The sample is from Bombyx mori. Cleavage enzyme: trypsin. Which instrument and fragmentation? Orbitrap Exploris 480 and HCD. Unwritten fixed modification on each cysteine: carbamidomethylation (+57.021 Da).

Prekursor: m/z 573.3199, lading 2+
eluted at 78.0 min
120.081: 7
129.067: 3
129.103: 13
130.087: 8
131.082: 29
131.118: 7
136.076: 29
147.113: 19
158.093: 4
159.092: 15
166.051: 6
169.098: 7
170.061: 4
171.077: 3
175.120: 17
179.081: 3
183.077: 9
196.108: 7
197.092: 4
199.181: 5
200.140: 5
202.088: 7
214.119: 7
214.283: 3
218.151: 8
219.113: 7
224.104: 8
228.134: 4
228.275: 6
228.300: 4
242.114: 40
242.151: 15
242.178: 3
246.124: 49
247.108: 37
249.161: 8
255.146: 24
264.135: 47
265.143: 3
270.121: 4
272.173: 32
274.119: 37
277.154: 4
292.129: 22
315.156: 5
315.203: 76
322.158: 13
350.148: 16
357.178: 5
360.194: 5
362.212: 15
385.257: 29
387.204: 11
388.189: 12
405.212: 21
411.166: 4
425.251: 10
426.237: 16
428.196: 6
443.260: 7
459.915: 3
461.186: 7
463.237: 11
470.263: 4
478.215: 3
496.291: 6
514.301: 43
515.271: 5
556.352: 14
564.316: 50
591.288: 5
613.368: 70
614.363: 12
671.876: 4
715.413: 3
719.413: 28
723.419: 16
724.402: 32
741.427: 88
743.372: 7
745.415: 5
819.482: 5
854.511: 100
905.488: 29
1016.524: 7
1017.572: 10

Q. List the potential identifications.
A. QYIQVELPR - secure, 99%

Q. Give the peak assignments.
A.
mz,ion
136.076,immonium Y
158.093,y1-NH3
175.120,y1
200.140,internal QV-CO
228.134,internal QV
242.151,internal IQ
249.161,internal YI-CO
255.146,y2-NH3
264.135,a2
272.173,y2
274.119,b2-H2O
277.154,internal YI
292.129,b2
357.178,internal QVE
362.212,y6-H2O++
385.257,y3
387.204,b3-H2O
388.189,b3-NH3
405.212,b3
470.263,internal IQVE
496.291,y4-H2O
514.301,y4
564.316,precursor-H2O++
613.368,y5
723.419,y6-H2O
724.402,y6-NH3
741.427,y6
743.372,b6-H2O
854.511,y7
1017.572,y8

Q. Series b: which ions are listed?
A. b2 and b3.

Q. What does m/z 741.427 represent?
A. m/z 741.427 = y6; the last 6 residues (QVELPR), charge 1+.

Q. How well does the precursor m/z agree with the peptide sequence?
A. Expected m/z 573.3193; deviation +1.0 ppm.

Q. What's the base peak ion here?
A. m/z 854.511, ion y7, the last 7 residues (IQVELPR), charge 1+.